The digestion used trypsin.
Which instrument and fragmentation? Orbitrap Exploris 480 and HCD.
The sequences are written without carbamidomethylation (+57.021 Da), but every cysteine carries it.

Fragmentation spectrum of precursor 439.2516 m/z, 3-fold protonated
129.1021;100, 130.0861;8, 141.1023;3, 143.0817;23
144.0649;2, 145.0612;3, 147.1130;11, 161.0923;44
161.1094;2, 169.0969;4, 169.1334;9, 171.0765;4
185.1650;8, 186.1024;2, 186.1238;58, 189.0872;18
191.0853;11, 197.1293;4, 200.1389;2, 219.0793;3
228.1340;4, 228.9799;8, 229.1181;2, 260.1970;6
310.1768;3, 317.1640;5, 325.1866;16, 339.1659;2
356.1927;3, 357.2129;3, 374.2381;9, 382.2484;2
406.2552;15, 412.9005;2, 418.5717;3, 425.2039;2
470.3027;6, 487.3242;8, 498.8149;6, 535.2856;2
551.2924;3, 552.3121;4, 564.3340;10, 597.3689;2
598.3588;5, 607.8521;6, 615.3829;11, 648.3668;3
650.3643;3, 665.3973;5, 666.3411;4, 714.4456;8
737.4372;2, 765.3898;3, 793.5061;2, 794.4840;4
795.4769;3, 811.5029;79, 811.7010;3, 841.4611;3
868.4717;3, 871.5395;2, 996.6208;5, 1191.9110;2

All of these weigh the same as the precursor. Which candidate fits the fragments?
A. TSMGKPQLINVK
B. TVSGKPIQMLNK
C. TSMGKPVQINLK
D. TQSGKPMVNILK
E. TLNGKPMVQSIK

C
A count of matched b and y ions gives 10 for A, 3 for B, 14 for C, 4 for D and 4 for E.

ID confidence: confident
Explained peaks: y1-18 (129.1021); y1-17 (130.0861); y1 (147.1130); a2 (161.0923); internal PV-28 (169.1334); b2-18 (171.0765); internal GK (186.1238); b2 (189.0872); internal SM-28 (191.0853); internal PV (197.1293); internal VQ-28 (200.1389); internal SM (219.0793); internal VQ (228.1340); y2 (260.1970); internal MGK (317.1640); internal PVQ (325.1866); internal QIN (356.1927); y3-17 (357.2129); y3 (374.2381); internal GKPV (382.2484); y7^2+ (406.2552); y8^2+ (470.3027); y4 (487.3242); y9^2+ (498.8149); internal PVQIN (552.3121); y10^2+ (564.3340); y5-17 (598.3588); y11^2+ (607.8521); y5 (615.3829); internal PVQINL (665.3973); y6 (714.4456); y7-17 (794.4840); y7 (811.5029); y9 (996.6208)